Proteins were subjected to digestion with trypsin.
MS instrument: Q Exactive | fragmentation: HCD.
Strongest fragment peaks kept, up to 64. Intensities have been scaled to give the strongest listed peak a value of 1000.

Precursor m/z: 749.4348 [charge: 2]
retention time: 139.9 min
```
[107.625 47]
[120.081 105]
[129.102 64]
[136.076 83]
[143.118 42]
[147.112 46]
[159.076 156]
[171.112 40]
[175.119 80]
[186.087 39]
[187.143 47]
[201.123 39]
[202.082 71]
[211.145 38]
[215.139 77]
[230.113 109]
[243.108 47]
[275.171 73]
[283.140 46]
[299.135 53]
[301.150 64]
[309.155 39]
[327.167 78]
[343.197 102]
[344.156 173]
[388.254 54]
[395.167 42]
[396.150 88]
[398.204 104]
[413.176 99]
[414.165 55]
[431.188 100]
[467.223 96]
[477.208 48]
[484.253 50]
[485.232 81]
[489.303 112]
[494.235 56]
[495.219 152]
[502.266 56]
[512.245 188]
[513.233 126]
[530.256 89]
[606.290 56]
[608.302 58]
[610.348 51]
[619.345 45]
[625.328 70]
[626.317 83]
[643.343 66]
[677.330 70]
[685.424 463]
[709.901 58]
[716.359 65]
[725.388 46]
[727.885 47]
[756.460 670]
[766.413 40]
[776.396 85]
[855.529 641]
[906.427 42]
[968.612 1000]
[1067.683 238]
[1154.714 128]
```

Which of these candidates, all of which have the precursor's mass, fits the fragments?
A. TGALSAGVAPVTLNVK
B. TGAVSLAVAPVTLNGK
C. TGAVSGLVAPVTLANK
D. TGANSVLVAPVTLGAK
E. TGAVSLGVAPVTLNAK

D; TGANSVLVAPVTLGAK.

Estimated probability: 0.99
Matched peaks: y1 (147.112); y3 (275.171); y4 (388.254); y5 (489.303); y7 (685.424); y8 (756.460); y9 (855.529); y10 (968.612); y11 (1067.683); y12 (1154.714); b2 (159.076); b3 (230.113); b4 (344.156); b5 (431.188); b6 (530.256); b7 (643.343); y1-H2O (129.102); y2-NH3 (201.123); b5-H2O (413.176); b5-NH3 (414.165); b6-H2O (512.245); b6-NH3 (513.233); b7-H2O (625.328); b7-NH3 (626.317); b8-NH3 (725.388); internal-VA-CO (143.118); internal-VA (171.112); internal-AN (186.087); internal-TL-CO (187.143); internal-NS (202.082); internal-TL (215.139); internal-GAN (243.108); internal-NSV-H2O (283.140); internal-NSV (301.150); internal-TLGA (343.197)